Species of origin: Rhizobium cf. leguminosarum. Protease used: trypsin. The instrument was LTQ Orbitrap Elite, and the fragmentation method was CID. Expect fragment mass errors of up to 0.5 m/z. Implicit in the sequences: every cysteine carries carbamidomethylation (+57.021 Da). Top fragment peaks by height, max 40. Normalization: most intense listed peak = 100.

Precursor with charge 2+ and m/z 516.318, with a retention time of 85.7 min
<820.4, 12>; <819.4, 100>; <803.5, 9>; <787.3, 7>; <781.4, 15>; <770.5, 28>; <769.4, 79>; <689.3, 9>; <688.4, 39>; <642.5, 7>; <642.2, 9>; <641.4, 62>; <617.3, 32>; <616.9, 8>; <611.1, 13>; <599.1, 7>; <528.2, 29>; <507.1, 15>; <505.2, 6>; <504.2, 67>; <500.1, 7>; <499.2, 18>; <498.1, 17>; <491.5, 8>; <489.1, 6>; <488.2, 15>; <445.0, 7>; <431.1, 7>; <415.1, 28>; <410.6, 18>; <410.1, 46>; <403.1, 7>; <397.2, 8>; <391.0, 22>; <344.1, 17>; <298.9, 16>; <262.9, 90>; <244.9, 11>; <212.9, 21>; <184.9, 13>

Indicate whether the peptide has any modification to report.
No modification to report.

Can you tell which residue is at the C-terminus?
That is phenylalanine (F).

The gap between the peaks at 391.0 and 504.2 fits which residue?
For a gap of 113.2, the match is leucine or isoleucine (L/I), with residue mass 113.1.

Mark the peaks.
y2 (262.9); y3 (391.0); y4 (504.2); y5 (617.3); y6 (688.4); y7 (819.4); y7++ (410.1); b2 (212.9); b3 (344.1); b4 (415.1); b5 (528.2); b6 (641.4); b7 (769.4); b4-H2O (397.2); a2 (184.9); precursor-H2O++ (507.1); y4 M+1 (505.2); b6 M+1 (642.2); y6 M+1 (689.3); b7 M+1 (770.5); y7 M+1 (820.4)

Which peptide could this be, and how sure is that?
IVMAIIKPF
Reliability: secure, 99%

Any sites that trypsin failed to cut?
No missed sites.